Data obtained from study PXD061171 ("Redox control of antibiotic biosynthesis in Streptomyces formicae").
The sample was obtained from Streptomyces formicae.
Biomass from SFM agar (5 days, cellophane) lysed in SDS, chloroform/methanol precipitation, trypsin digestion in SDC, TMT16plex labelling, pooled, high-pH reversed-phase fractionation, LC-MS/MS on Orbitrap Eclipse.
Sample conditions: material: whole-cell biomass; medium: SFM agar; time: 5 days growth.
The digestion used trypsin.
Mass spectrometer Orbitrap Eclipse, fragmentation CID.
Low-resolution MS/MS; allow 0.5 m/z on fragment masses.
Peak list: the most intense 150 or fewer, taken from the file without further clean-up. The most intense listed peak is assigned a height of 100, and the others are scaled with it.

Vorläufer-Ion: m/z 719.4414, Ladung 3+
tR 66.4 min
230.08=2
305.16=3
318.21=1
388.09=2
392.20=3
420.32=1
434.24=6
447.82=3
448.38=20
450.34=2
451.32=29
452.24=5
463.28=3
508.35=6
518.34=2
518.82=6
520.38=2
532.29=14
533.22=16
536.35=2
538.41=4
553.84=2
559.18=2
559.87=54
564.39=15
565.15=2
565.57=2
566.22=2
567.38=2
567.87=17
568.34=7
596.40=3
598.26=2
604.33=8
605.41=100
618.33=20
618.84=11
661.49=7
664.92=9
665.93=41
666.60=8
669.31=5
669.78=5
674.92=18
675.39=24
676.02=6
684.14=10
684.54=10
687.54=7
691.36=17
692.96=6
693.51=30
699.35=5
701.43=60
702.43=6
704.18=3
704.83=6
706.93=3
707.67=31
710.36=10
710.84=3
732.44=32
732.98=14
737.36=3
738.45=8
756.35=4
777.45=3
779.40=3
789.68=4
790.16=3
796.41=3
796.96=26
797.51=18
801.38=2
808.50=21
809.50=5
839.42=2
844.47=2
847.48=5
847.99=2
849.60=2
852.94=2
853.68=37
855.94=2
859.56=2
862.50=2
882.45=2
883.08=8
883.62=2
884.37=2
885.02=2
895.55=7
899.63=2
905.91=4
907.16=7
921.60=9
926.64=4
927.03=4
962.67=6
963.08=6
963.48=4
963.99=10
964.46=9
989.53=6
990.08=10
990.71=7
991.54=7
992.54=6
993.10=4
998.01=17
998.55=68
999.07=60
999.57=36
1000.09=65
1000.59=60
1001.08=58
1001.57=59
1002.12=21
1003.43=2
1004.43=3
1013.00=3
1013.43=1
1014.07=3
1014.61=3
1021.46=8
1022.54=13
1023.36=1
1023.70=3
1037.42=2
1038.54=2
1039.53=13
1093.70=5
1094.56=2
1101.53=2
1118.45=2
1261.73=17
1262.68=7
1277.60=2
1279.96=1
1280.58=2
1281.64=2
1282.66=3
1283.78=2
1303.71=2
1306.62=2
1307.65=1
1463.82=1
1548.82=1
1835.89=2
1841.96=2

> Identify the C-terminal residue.
Lysine, K.

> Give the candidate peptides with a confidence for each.
[TMTpro]-SAK[TMTpro]PAATLDELK[TMTpro] - 0.99

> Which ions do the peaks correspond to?
451.32 [y1], 564.39 [y2], 693.51 [y3], 808.50 [y4], 921.60 [y5], 1022.54 [y6], 1093.70 [y7], 1261.73 [y9], 847.48 [y10²⁺], 883.08 [y11²⁺], 392.20 [b1], 463.28 [b2], 895.55 [b3], 448.38 [b3²⁺], 532.29 [b5²⁺], 567.87 [b6²⁺], 618.33 [b7²⁺], 674.92 [b8²⁺], 732.44 [b9²⁺], 796.96 [b10²⁺], 853.68 [b11²⁺], 665.93 [b8-H2O²⁺], 452.24 [y1 13C], 809.50 [y4 13C], 1023.36 [y6 13C], 1094.56 [y7 13C], 1262.68 [y9 13C]